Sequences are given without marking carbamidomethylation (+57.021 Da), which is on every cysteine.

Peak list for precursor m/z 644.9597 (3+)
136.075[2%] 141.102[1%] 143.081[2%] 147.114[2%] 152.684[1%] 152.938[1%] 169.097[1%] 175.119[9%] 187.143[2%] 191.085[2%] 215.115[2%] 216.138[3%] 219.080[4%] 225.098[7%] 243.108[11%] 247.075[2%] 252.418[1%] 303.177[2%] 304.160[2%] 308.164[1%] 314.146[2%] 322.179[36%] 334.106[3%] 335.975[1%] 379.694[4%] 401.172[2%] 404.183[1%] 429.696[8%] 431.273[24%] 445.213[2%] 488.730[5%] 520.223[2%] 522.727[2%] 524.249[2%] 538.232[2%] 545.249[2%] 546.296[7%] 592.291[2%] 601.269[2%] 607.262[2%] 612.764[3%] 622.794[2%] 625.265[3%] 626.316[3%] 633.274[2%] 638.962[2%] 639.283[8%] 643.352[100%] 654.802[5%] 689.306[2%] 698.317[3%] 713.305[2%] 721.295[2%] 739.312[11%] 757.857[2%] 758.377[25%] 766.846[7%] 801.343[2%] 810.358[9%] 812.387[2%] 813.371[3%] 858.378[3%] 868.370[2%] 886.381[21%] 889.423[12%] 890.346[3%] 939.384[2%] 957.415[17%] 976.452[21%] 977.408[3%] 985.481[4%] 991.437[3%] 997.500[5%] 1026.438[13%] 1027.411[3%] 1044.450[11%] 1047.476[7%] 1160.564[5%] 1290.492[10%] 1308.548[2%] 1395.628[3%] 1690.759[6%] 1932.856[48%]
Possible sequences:
#1 GGQASHSGGFASMDPDKQR (0.99)
Cleavages seen: 15 of 18; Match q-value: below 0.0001; Species: Sordaria macrospora; Observed mass: 1931.857 Da; Residues whose order the peaks leave open: G1-Q3
Fragment matches: y1 (175.12), y2 (303.18), y3 (431.27), y3 2+ (216.14), y4 (546.30), y5 (643.35), y5 2+ (322.18), y6 (758.38), y6 2+ (379.69), y7 (889.42), y7 2+ (445.21), y8 (976.45), y8 2+ (488.73), y9 (1047.48), y9 2+ (524.25), y12 2+ (654.80), y13 (1395.63), y13 2+ (698.32), y14 2+ (766.85), y15 2+ (810.36), y16 (1690.76), b3 (243.11), b4 (314.15), b5 (401.17), b6 (538.23), b7 (625.27), b9 (739.31), b10 (886.38), b11 (957.42), b12 (1044.45), b12 2+ (522.73), y5-NH3 (626.32), y13-H2O 2+ (689.31), b3-H2O (225.10), b6-H2O (520.22), b7-H2O (607.26), b9-H2O (721.30), b10-H2O (868.37), b12-H2O (1026.44), b12-NH3 (1027.41), a3 (215.12), a10 (858.38), parent-H2O 3+ (638.96), parent-NH3 3+ (639.28), parent (1932.86), int. SM-CO (191.09), int. SM (219.08), int. MD (247.08), int. SMD (334.11)

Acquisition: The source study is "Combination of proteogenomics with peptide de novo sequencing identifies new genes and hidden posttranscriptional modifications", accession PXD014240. The biological material was derived from Sordaria macrospora. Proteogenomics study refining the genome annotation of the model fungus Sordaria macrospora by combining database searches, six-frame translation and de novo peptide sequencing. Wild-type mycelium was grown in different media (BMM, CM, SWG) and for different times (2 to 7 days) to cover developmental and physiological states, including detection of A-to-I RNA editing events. Conditions of this sample: strain: R19027 (wild type); genotype: wild type; genome: PRJNA391581; material: mycelium; time: 7 days; medium: BMM liquid medium; method: trypsin digestion, pH 8. Proteins were digested with trypsin.